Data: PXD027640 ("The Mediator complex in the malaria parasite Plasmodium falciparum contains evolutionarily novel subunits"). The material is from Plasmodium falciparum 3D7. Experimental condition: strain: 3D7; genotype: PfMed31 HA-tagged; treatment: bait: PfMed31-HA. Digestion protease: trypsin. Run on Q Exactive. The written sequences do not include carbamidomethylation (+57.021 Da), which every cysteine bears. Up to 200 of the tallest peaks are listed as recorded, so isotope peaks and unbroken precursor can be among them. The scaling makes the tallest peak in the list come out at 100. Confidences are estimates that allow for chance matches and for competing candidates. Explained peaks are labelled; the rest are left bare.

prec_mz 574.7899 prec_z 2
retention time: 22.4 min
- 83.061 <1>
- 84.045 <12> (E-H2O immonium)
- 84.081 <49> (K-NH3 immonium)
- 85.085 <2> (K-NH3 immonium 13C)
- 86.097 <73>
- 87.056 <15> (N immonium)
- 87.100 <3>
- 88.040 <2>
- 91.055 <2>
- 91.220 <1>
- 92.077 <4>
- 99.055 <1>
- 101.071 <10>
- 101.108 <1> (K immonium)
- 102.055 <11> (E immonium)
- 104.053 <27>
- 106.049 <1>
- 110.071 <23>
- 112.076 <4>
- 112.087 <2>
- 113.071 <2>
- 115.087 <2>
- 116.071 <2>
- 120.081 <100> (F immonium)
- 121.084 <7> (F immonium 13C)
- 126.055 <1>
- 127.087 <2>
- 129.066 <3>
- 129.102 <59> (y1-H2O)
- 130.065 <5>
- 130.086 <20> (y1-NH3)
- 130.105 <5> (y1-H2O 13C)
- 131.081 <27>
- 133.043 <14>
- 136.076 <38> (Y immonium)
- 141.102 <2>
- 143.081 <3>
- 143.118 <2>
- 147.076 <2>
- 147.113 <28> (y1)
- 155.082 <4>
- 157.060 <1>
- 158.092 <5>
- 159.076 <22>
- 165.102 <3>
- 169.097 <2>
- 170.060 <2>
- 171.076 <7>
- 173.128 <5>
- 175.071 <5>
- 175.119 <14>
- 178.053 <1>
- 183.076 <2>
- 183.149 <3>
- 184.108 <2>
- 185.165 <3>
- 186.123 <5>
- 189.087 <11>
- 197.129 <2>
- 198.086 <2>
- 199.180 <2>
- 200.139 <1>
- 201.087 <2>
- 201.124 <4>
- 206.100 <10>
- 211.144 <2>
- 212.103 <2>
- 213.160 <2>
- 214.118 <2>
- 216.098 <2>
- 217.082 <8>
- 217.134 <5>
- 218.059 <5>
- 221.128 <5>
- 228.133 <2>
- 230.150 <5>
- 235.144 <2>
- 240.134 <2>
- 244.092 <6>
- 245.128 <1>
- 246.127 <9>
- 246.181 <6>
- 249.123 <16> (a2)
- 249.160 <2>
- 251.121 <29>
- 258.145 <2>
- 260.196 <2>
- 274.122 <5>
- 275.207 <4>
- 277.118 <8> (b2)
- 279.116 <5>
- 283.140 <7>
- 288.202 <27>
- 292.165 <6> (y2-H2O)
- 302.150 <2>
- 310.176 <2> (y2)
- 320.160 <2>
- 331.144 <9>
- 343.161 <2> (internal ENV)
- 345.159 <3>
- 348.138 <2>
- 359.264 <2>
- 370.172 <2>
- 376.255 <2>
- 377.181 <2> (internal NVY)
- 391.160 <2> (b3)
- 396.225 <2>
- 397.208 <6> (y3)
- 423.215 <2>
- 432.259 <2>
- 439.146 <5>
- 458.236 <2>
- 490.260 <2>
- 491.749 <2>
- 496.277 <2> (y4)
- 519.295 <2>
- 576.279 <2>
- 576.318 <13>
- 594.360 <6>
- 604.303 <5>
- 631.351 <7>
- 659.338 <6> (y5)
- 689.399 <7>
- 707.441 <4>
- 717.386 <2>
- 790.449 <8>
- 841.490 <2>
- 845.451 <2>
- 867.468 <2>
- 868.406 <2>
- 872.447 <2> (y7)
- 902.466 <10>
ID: FENVYVSYK - probable
Modifications: none | Molecular formula: C55H77N11O16 | Monoisotopic mass: 1147.5550 Da | Bond coverage: 7 of 8 | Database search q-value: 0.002 | Protein: Multidrug resistance-associated protein 1 (PF3D7_0112200, Q9U0N4) | Species: Plasmodium falciparum | Measured neutral mass: 1147.565 Da | Residues whose order the peaks leave open: F1-E2
Apparently also in the isolation window: FPGQLNSDLR [z=2] - y1 175.119, b2 245.128, y2 288.202, b3 302.150, y4 490.260, y5 604.303, y6 717.386, y7 845.451, y8 902.466